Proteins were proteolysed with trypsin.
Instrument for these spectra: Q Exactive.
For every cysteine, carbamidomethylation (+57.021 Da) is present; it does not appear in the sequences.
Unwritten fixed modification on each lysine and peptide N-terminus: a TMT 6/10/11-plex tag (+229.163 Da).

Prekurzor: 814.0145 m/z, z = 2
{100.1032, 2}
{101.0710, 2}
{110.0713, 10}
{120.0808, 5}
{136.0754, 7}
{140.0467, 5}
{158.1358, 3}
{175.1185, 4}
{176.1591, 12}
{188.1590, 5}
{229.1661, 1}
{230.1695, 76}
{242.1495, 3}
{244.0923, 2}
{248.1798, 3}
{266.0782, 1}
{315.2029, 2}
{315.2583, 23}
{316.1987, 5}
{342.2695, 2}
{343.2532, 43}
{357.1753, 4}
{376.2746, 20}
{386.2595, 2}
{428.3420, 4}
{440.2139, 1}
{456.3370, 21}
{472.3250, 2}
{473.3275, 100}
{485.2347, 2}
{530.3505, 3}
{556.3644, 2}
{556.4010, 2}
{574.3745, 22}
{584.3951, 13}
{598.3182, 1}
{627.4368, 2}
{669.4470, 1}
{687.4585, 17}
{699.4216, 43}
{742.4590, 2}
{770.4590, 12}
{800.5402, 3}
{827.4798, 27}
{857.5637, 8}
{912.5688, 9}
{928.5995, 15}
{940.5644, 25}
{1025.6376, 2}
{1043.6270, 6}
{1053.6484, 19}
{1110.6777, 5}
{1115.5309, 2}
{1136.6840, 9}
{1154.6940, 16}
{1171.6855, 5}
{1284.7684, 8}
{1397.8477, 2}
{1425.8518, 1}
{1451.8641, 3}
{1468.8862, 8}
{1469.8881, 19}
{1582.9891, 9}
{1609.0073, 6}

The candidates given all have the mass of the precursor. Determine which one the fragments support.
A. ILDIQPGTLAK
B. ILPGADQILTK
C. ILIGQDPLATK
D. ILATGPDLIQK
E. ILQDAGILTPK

ILQDAGILTPK, labeled E.

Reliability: confident
Labelled peaks: y1 376.2746 | y2 473.3275 | y3 574.3745 | y4 687.4585 | y5 800.5402 | y6 857.5637 | y7 928.5995 | y8 1043.6270 | y9 1171.6855 | y10 1284.7684 | b1 343.2532 | b2 456.3370 | b3 584.3951 | b4 699.4216 | b5 770.4590 | b6 827.4798 | b7 940.5644 | b8 1053.6484 | b9 1154.6940 | y3-H2O 556.3644 | y4-H2O 669.4470 | b9-H2O 1136.6840 | a1 315.2583 | a2 428.3420 | a3 556.4010 | a5 742.4590 | a7 912.5688 | LQ internal 242.1495 | QD internal 244.0923 | LQD internal 357.1753 | immonium Q 101.0710 | cleaved tag 230.1695